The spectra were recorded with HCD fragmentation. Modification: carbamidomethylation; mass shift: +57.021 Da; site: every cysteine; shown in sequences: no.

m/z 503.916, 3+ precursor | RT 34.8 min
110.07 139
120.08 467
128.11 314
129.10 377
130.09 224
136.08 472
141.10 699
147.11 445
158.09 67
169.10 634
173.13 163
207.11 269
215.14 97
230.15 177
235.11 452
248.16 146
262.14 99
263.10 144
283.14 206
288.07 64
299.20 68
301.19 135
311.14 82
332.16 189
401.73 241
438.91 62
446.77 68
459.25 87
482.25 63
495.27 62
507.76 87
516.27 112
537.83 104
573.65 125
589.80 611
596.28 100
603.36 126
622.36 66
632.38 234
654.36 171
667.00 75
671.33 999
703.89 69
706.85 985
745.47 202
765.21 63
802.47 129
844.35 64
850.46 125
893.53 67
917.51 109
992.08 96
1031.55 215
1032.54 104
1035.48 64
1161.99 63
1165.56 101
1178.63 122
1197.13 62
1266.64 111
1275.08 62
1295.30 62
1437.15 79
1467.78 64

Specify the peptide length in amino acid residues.
Number of residues: 13.

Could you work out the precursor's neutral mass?
Mass (neutral) 1508.726 Da, computed as (m/z − 1.00728) × 3.

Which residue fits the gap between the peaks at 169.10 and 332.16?
The step is 163.06; tyrosine (Y) has residue mass 163.06 and matches it.

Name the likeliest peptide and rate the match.
PAYFNDAQRQATK
Confidence: 99%
Other candidates: -

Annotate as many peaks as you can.
* 120.08 = F immonium
* 129.10 = y1-H2O
* 130.09 = y1-NH3
* 136.08 = Y immonium
* 141.10 = a2
* 147.11 = y1
* 169.10 = b2
* 207.11 = internal AY-CO
* 230.15 = y2-H2O
* 235.11 = internal AY
* 248.16 = y2
* 283.14 = internal YF-CO
* 301.19 = y3-H2O
* 311.14 = internal YF
* 332.16 = b3
* 401.73 = y7++
* 459.25 = y8++
* 507.76 = y9-NH3++
* 516.27 = y9++
* 589.80 = y10++
* 596.28 = b10++
* 603.36 = y5
* 671.33 = y11++
* 706.85 = y12++

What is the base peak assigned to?
Ion y11++ is the peak at m/z 671.33: the last 11 residues (YFNDAQRQATK), charge 2+.